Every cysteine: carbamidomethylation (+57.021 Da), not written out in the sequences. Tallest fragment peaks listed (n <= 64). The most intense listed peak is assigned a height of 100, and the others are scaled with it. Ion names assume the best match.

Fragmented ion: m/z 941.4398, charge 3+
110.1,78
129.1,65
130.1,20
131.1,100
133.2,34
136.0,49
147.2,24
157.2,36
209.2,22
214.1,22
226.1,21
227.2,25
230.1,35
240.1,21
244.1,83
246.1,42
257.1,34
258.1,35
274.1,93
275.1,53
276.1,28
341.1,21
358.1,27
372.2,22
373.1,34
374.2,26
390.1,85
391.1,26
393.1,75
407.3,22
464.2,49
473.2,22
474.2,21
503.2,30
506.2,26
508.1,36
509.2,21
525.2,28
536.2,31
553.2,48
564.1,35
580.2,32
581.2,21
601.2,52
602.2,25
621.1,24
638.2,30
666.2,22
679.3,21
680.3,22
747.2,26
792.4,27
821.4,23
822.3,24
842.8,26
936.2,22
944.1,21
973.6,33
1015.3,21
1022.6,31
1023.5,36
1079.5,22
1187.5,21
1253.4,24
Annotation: y1 +K 147.2, y2 +P 244.1, y3 +Y 407.3, y4 +G 464.2, y5 +H 601.2, y7 +GY 821.4, y18²⁺ 1022.6, b2 +IC 274.1, b4 +ND 503.2, b5 +Y 666.2, y1-H2O 129.1, y2-H2O 226.1, y2-NH3 227.2, y6-NH3 747.2, a2 246.1, a5 638.2, imm(H) 110.1, imm(Y) 136.0, y5+i 602.2
Top hit: ICNDYIVNEQHAISACLGYHGYPK
Confidence: 90%
Mods: only the fixed ones
Chemical formula: C124H184N34O38S2
Matched intensity: 36%
Cleavages seen: 10 of 23
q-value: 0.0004
Observed mass: 2821.298 Da

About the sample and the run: The sample was sourced from Salmonella phage SPN3US. Recorded for this sample: material: cells; medium: M9CA medium with glucose. The sample was digested using trypsin. Run on Orbitrap Fusion Lumos. Fragment masses are of low resolution, good to about 0.5 m/z.